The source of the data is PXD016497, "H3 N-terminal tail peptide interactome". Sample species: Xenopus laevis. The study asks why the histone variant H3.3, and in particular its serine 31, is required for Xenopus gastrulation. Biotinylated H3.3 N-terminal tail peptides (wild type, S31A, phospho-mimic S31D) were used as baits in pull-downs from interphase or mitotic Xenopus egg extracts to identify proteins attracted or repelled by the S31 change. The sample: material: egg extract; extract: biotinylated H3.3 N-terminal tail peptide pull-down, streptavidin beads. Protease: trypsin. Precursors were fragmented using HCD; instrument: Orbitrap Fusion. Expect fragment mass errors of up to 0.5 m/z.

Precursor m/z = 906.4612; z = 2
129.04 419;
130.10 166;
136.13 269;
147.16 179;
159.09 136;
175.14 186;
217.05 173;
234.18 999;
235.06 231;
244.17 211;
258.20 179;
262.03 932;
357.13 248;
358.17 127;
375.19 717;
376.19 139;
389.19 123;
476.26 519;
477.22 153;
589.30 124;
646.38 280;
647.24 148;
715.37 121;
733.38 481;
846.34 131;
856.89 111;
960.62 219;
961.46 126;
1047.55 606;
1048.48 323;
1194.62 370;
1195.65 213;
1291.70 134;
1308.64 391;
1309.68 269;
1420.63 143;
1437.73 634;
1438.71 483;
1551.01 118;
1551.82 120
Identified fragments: y1 at 147.16, y3 at 389.19, y4 at 476.26, y5 at 589.30, y6 at 646.38, y7 at 733.38, y8 at 846.34, y9 at 960.62, y10 at 1047.55, y11 at 1194.62, y12 at 1308.64, y13 at 1437.73, b2 at 262.03, b3 at 375.19, y1-H2O at 129.04, y2-H2O at 258.20, y7-H2O at 715.37, y12-NH3 at 1291.70, y13-NH3 at 1420.63, b2-H2O at 244.17, b3-H2O at 357.13, a2 at 234.18, b3 isotope at 376.19, y4 isotope at 477.22, y6 isotope at 647.24, y9 isotope at 961.46, y10 isotope at 1048.48, y11 isotope at 1195.65, y12 isotope at 1309.68, y13 isotope at 1438.71
Best hit: NFIENFSNISGISLEK (very strong)
Formula: C81H126N20O27
Monoisotopic mass: 1810.9101 Da
Mass error: -1.3 ppm
Matched intensity: 86%
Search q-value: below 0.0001
Organism: Xenopus laevis